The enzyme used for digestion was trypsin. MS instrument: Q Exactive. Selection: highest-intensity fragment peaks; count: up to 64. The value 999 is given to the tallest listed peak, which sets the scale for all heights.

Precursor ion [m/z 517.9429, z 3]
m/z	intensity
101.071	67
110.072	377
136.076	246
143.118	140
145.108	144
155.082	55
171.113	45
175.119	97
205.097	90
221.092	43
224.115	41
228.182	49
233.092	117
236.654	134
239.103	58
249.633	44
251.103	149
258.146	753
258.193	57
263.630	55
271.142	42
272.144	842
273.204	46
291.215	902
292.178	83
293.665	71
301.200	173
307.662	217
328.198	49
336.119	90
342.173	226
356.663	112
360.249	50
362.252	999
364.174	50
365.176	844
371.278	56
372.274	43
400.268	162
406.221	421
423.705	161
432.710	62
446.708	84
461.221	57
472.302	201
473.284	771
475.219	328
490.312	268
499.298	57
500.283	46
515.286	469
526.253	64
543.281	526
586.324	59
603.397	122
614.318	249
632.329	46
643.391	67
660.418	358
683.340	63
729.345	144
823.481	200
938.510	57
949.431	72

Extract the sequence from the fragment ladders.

Precursor m/z = 517.9429, charge = 3+, neutral mass = 1550.807 Da.

y series read C-terminus first; origin at water plus a proton (19.018):
y1 291.215: +272.197 = K(+144.10)
y2 362.252: +71.037 = A
y3 490.312: +128.060 = Q
y4 603.397: +113.085 = L/I
y5 660.418: +57.021 = G
y6 823.481: +163.063 = Y
y7 938.510: +115.029 = perhaps D
Taking the last y ion from MH+ leaves 613.30 = a gap, left open

b series, read from the N-terminus, beginning at a proton (1.007):
b1 292.178: +291.171 = F with the terminal +144.10
b2 406.221: +114.043 = N
b3 543.281: +137.060 = H
b4 614.318: +71.037 = A
b5 729.345: +115.027 = perhaps D
b7 949.431: +220.086 = a gap that may be G + Y (this step gives no order)

These steps get as far as (+144.10)-FNHA[gap 115.027]YGLQAK(+144.10), leaving the gaps open. Read L as L or I.

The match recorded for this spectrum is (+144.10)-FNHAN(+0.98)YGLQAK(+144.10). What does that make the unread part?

The gap of 115.027 is N(+0.98), calculated 115.027.
Peptide mass: 1550.809 Da (calculated).

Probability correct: 0.99
Fragment ions:
362.252 y2
291.215 y1
365.176 b5++
272.144 b3++
473.284 y3-NH3
543.281 b3
515.286 a3
406.221 b2
110.072 immonium H
660.418 y5
475.219 b7++
490.312 y3
614.318 b4
136.076 immonium Y
307.662 b4++
472.302 y3-H2O
823.481 y6
145.108 whole tag
729.345 b5
143.118 int. GL-CO
603.397 y4
356.663 b5-NH3++
336.119 int. N(+0.98)YG
446.708 b6++
292.178 b1
949.431 b7
101.071 immonium Q
643.391 y5-NH3
526.253 b3-NH3
586.324 a4
938.510 y7
263.630 b3-NH3++
273.204 y1-H2O
171.113 int. GL
221.092 int. YG